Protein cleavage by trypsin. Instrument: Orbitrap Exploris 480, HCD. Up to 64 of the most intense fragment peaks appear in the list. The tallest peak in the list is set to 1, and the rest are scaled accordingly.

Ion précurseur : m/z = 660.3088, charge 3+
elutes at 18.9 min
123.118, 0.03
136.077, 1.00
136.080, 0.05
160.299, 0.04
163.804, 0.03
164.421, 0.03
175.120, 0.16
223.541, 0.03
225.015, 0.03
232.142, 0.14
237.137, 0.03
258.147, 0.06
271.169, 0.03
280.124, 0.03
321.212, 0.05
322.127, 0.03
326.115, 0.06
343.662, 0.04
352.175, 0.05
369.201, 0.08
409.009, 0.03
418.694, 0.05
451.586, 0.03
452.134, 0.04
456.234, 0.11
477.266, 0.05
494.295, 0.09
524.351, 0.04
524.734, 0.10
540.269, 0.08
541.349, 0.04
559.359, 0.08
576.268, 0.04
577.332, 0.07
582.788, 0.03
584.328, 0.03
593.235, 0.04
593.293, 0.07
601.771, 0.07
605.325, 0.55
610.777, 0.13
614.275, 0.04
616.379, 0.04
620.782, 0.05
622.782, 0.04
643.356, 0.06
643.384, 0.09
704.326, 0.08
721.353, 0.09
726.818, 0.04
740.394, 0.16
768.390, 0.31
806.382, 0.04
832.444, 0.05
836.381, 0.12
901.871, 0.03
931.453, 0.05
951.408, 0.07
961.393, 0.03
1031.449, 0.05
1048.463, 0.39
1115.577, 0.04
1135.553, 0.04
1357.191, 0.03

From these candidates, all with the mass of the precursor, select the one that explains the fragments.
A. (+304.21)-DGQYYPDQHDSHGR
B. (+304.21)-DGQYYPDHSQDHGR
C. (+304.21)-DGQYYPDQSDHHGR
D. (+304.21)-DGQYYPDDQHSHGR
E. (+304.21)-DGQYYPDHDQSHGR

D, that is, (+304.21)-DGQYYPDDQHSHGR.

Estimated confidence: almost certain
Fragment matches: immonium Y = 136.077, y1 = 175.120, y2 = 232.142, y3-NH3 = 352.175, y3 = 369.201, y7²⁺ = 418.694, y4 = 456.234, b2 = 477.266, y9²⁺ = 524.734, y5-NH3 = 576.268, a3 = 577.332, int(PDDQH) = 593.235, y5 = 593.293, b3 = 605.325, y6-NH3 = 704.326, y6 = 721.353, a4 = 740.394, b4 = 768.390, y7 = 836.381, b5 = 931.453, y8 = 951.408, y9 = 1048.463